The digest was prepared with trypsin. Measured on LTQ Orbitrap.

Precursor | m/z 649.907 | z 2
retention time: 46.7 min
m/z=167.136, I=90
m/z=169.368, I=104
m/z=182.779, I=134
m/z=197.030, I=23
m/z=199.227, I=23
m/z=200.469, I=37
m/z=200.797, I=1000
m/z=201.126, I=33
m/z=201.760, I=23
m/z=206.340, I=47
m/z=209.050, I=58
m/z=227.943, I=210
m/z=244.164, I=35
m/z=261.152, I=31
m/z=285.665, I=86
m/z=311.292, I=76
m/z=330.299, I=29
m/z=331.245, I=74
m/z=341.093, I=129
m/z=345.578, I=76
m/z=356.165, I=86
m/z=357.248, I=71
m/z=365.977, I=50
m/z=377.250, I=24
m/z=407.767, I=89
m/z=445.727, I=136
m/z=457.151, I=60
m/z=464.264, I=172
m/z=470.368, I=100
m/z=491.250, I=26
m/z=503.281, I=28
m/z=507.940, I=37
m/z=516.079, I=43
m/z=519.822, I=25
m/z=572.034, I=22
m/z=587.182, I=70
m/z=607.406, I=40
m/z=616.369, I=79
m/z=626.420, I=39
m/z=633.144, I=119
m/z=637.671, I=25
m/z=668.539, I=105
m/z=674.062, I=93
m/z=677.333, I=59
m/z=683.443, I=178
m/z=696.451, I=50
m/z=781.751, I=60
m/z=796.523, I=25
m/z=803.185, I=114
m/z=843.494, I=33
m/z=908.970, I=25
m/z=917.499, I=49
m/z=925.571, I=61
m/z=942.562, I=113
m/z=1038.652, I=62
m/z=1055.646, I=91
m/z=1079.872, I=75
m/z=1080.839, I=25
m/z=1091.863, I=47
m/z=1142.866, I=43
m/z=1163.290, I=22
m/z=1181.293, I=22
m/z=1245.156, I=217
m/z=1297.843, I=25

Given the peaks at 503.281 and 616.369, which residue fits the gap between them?
Spacing 113.088 -> leucine or isoleucine (L/I), residue mass 113.084.

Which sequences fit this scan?
FLIELGAVVLPK (confident, 99%)

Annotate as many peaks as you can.
y2 (244.164), y3 (357.248), b4 (503.281), b5 (616.369), y6 (626.420), y7 (683.443), y8 (796.523), b8 (843.494), y9 (925.571), b9 (942.562), y10 (1038.652), b10 (1055.646)